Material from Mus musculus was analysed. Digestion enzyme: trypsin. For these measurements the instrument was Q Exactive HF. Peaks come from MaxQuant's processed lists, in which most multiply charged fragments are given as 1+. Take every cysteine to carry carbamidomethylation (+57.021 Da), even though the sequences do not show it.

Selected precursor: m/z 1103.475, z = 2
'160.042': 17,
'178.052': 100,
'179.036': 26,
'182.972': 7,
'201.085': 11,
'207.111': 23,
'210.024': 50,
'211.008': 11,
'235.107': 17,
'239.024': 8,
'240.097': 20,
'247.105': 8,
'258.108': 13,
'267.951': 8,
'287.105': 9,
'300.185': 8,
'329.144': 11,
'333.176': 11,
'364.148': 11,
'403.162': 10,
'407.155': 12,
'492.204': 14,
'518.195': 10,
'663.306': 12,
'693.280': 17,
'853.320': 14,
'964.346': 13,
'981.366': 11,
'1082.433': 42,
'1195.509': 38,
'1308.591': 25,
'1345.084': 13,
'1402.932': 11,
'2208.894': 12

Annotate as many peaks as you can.
ion	m/z
y3 +ADK	333.18
y6 +CAE	693.28
y7 +C	853.32
y8 +Q	981.37
y9 +T	1082.43
y10 +L	1195.51
y11 +I	1308.59
b2 +YA	235.11
b3 +E	364.15
b4 +Q	492.20
y8-NH3	964.35
a2	207.11
int. AEQ	329.14
int. YNE	407.16

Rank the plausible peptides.
YAEQYNEILTQCCAEADK [0.99]

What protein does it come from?
Albumin (Alb, P07724), residues 181 to 198.

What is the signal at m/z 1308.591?
Peak at m/z 1308.591, assigned y11: the last 11 residues (ILTQCCAEADK), charge 1+.

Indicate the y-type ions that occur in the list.
y3, y6, y7, y8, y9, y10 and y11.